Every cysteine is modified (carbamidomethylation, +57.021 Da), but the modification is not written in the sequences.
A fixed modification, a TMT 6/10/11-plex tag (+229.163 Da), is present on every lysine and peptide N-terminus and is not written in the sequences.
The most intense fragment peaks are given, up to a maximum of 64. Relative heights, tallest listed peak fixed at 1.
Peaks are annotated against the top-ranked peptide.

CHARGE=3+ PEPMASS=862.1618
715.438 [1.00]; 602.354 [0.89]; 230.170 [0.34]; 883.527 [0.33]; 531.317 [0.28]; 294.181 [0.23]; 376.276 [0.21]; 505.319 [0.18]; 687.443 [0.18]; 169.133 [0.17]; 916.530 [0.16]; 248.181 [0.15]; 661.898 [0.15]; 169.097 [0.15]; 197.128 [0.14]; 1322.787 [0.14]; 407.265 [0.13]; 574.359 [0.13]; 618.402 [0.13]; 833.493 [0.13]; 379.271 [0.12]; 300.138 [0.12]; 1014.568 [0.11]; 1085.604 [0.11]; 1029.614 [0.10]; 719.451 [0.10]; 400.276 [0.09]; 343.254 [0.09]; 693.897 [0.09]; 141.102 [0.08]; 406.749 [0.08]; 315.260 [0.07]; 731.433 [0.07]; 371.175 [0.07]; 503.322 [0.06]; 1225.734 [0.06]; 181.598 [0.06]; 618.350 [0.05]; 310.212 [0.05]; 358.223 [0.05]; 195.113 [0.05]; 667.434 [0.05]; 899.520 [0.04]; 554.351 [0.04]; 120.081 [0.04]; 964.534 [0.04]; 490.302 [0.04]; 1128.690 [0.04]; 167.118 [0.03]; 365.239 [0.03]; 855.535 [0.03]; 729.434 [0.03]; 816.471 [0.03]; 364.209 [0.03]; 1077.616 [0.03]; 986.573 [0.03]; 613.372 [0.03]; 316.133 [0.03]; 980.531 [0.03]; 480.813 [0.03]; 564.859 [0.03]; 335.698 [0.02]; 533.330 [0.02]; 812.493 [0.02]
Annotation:
376.28	y1 +K
505.32	y2 +E
618.40	y3 +L
719.45	y4 +T
833.49	y5 +N
980.53	y6 +M[Oxidation]
693.90	y10(2+)
343.25	b1 +I
400.28	b2 +G
531.32	b3 +M
602.35	b4 +A
715.44	b5 +I
812.49	b6 +P
883.53	b7 +A
1014.57	b8 +M
1085.60	b9 +A
816.47	y5-17
916.53	y6-64
1029.61	y7-64
1128.69	y8-64
1225.73	y9-64
1322.79	y10-64
661.90	y10-64(2+)
315.26	a1
503.32	a3
574.36	a4
687.44	a5
855.54	a7
986.57	a8
141.10	internal PA-28
167.12	internal PP-28
169.10	internal PA
169.13	internal PV-28
195.11	internal PP
197.13	internal PV
294.18	internal PPV
300.14	internal PAM
310.21	internal PVI
371.18	internal PAMA
407.27	internal IPPV
230.17	cleaved tag
Likeliest peptide: IGMAIPAMAIPPVIM[Oxidation]NTLEK
Match confidence: 0.98
PTMs: oxidation on M15 | Molecular formula: C111[13C]8H204N24[15N]2O30S3 | Calculated mass: 2583.4608 Da | Mass error: +1.1 ppm | Protein: Sideroflexin-3 (Sfxn3, Q9JHY2) | Location: 233-252 | Taxon: Rattus norvegicus | Residues whose order the peaks leave open: P11-I14

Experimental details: organism=Rattus norvegicus. The peptides result from digestion with trypsin. For these measurements the instrument was Orbitrap Fusion and fragmentation was done by HCD.